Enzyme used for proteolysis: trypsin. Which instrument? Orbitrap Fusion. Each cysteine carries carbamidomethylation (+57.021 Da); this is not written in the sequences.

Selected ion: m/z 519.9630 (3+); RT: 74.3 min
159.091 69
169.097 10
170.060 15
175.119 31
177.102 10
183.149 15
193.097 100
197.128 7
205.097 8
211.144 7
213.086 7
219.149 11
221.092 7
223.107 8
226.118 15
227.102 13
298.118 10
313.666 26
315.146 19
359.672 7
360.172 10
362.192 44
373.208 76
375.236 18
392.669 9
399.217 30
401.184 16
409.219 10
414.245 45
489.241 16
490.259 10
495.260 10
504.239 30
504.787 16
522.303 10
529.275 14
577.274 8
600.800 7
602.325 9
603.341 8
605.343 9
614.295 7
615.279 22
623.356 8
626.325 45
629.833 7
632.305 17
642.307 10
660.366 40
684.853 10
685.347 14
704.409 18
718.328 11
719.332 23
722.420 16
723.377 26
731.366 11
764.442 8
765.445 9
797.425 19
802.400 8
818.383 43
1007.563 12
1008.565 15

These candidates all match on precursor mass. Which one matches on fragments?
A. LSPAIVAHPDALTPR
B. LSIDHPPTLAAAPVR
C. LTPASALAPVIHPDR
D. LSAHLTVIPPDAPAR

LSAHLTVIPPDAPAR, choice D.

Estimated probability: 99%
Fragment assignments: 175.119 y1 | 414.245 y4 | 529.275 y5 | 626.325 y6 | 313.666 y6++ | 723.377 y7 | 362.192 y7++ | 409.219 b4 | 522.303 b5 | 623.356 b6 | 722.420 b7 | 605.343 b6-H2O | 704.409 b7-H2O
Probable co-eluting peptide: APQSYPIHGIDISR [z=3] - 169.097 b2 | 375.236 y3 | 490.259 y4 | 603.341 y5 | 660.366 y6 | 797.425 y7 | 1007.563 y9